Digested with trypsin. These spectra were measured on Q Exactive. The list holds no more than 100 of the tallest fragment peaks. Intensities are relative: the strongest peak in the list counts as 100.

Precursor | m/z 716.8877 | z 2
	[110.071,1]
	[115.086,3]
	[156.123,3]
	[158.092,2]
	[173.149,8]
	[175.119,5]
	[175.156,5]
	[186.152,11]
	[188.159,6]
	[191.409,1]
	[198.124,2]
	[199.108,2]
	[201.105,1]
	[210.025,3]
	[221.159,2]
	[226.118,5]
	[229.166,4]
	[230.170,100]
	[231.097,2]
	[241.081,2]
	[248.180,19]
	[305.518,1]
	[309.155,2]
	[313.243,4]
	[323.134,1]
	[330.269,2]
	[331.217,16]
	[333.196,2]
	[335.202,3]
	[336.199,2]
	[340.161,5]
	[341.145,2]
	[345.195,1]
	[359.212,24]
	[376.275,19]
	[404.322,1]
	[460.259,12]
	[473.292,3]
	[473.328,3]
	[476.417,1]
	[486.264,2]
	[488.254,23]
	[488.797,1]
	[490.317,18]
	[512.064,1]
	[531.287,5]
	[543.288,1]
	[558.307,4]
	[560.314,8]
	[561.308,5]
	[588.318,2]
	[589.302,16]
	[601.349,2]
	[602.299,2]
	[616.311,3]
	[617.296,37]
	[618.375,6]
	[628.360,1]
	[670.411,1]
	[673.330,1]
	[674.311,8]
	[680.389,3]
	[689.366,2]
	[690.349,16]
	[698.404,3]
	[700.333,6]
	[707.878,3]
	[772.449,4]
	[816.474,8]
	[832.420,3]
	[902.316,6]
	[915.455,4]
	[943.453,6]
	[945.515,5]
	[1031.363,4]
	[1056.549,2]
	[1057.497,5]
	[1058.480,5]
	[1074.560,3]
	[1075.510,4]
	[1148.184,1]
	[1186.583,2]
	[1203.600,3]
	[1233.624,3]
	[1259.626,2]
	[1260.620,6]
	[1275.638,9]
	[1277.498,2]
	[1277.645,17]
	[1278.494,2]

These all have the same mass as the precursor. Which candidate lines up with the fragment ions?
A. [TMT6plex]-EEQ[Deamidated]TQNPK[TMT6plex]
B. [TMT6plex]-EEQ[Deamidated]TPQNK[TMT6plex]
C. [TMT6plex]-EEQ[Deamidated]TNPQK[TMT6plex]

The answer is B.

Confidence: confident, 99%
Ion assignments:
whole tag	230.170
a(1)	331.217
PQN internal	340.161
b(1)	359.212
y(1)	376.275
a(2)	460.259
y(2)-NH3	473.292
b(2)	488.254
y(2)	490.317
a(3)	589.302
y(3)-NH3	601.349
b(3)	617.296
y(3)	618.375
y(4)-NH3	698.404
b(4)-H2O	700.333
precursor-H2O++	707.878
y(5)	816.474
a(6)	915.455
b(6)	943.453
y(6)	945.515
y(7)-H2O	1056.549
b(7)	1057.497
y(7)	1074.560